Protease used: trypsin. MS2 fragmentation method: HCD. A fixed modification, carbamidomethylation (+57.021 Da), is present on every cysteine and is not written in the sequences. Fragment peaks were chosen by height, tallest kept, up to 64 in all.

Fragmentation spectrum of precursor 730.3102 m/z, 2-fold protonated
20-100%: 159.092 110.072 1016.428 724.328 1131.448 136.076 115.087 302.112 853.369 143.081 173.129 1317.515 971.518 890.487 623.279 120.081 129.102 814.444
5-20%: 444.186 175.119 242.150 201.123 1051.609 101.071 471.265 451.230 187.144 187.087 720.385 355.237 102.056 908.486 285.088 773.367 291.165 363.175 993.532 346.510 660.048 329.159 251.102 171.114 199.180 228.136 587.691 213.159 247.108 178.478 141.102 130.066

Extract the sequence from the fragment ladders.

The precursor ion at m/z 730.3102 carries charge 2+, so its neutral mass is 1458.606 Da.

y series from the C-terminal end, starting value H2O + H+ (19.018):
y1 175.119: +156.101 = R
y3 451.230: +276.111 = possibly E + F
y5 623.279: +172.049 = possibly D + G
y6 724.328: +101.049 = T
y7 853.369: +129.041 = E
y8 1016.428: +163.059 = Y
y9 1131.448: +115.020 = D
y10 1317.515: +186.067 = W
End of the y ladder to MH+: 142.10 = an open gap

We read the b series from the N-terminus, starting from a proton (1.007):
b 143.081: +142.074 = tentatively A + A
b 329.159: +186.078 = W
b 444.186: +115.027 = D

Reading, N- to C-terminus: {142.074}WDYET{172.049}{276.111}R (unresolved stretches are given as masses).

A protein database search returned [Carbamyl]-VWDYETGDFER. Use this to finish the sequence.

Gap 142.074 -> [Carbamyl]-V (142.074)
Gap 172.049 -> GD (172.048)
Gap 276.111 -> FE (276.111)
The whole peptide comes to 1458.605 Da, against 1458.606 measured.

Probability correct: 99%
Fragment ions: {"immonium W": 159.092, "y8": 1016.428, "y6": 724.328, "y9": 1131.448, "immonium Y": 136.076, "a1": 115.087, "int. WD": 302.112, "y7": 853.369, "b1": 143.081, "y10": 1317.515, "y5": 623.279, "immonium F": 120.081, "b3": 444.186, "y1": 175.119, "y3": 451.230, "immonium E": 102.056, "b2": 329.159}